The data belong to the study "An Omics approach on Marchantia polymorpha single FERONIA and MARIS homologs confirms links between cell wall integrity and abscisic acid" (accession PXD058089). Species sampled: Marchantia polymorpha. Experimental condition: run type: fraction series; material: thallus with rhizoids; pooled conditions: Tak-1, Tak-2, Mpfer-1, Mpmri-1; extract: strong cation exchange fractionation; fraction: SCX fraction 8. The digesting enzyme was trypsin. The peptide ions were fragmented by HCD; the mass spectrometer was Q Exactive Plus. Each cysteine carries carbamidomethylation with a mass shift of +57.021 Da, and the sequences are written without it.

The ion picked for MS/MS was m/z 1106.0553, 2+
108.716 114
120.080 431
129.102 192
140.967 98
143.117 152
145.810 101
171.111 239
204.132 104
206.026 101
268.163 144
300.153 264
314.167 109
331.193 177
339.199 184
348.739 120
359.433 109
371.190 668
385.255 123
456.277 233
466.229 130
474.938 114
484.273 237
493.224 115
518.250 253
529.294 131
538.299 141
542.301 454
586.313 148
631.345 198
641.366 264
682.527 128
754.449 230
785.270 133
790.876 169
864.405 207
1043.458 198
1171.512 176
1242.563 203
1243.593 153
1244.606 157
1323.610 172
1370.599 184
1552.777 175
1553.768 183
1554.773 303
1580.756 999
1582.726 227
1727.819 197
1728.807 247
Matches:
1. GIEALFPIQAQTFDDVFDGK (near certain, 99%)
PTMs: none
Formula: C102H151N23O32
Cleavages seen: 11 of 19
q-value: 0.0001
Protein: RNA helicase (AXG93_2121s1020, A0A176WBH0)
Position in protein: 125-144
Organism: Marchantia polymorpha
Precursor neutral mass: 2210.096 Da
Residues the ladder does not order: G1-I2, P7-I8, T12-V16, F17-D18, G19-K20
Ion assignments:
108.716 114 ?
120.080 431 imm F
129.102 192 y(1)-H2O+
140.967 98 ?
143.117 152 a(2)+
145.810 101 ?
171.111 239 b(2)+
204.132 104 y(2)+
206.026 101 ?
268.163 144 ?
300.153 264 b(3)+
314.167 109 internal IEA
331.193 177 ?
339.199 184 internal PIQ
348.739 120 ?
359.433 109 ?
371.190 668 b(4)+
385.255 123 ?
456.277 233 a(5)+
466.229 130 y(4)+
474.938 114 ?
484.273 237 b(5)+
493.224 115 ?
518.250 253 ?
529.294 131 ?
538.299 141 ?
542.301 454 ?
586.313 148 ?
631.345 198 b(6)+
641.366 264 ?
682.527 128 ?
754.449 230 ?
785.270 133 ?
790.876 169 y(14)++
864.405 207 y(15)++
1043.458 198 y(9)+
1171.512 176 y(10)+
1242.563 203 y(11)+
1243.593 153 ?
1244.606 157 ?
1323.610 172 ?
1370.599 184 y(12)+
1552.777 175 ?
1553.768 183 ?
1554.773 303 ?
1580.756 999 y(14)+
1582.726 227 ?
1727.819 197 y(15)+
1728.807 247 b(16)-NH3+